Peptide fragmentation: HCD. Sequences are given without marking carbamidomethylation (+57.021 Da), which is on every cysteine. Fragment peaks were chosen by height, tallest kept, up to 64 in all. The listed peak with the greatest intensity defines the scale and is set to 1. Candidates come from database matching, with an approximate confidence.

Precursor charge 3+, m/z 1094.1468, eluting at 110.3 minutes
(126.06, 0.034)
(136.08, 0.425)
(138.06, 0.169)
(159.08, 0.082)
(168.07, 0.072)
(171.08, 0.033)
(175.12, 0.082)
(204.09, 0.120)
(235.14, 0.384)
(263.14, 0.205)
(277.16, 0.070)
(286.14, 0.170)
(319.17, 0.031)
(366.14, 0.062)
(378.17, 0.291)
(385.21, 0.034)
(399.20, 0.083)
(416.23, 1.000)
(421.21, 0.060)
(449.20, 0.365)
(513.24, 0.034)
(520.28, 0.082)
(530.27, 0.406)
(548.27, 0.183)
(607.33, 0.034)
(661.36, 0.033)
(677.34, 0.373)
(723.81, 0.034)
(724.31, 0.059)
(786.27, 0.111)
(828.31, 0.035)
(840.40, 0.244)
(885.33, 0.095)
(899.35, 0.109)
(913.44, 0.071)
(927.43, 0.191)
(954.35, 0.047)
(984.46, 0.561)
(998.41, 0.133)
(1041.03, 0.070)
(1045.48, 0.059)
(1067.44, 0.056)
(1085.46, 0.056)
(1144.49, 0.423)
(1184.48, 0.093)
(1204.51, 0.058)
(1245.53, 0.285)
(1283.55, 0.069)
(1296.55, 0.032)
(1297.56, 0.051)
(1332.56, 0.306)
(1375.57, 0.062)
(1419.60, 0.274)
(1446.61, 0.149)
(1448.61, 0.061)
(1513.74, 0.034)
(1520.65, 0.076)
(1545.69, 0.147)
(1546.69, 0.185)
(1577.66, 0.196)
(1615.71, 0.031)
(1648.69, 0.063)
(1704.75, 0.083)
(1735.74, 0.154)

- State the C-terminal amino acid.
  It is arginine (R).

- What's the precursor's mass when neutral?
  Evaluating 3 × (m/z − 1.00728) gives 3279.419 Da.

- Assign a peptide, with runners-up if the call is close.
  YVDAVIN[Deamidated]HMCGNAVSAGTSSTCGSYFNPGSR, probability 99%

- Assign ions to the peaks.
  136.08 is Imm-Y, 159.08 is internal SA, 175.12 is y1, 235.14 is a2, 263.14 is b2, 286.14 is internal VDA, 319.17 is y3, 378.17 is b3, 385.21 is internal VDAV, 399.20 is y4-NH3, 416.23 is y4, 421.21 is a4, 449.20 is b4, 513.24 is y5-NH3, 520.28 is a5, 530.27 is y5, 548.27 is b5, 661.36 is b6, 677.34 is y6, 723.81 is b13++, 724.31 is b13++ 13C, 840.40 is y7, 913.44 is b8, 927.43 is y8, 984.46 is y9, 1144.49 is y10, 1204.51 is b10, 1245.53 is y11, 1332.56 is y12, 1375.57 is b12, 1419.60 is y13, 1446.61 is b13, 1520.65 is y14, 1545.69 is b14, 1546.69 is b14 13C, 1577.66 is y15, 1648.69 is y16, 1735.74 is y17

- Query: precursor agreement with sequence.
  Referenced to the computed m/z of 1094.1413, the error is +5.1 ppm.

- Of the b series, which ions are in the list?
  b2, b3, b4, b5, b6, b8, b10, b12, b13 and b14.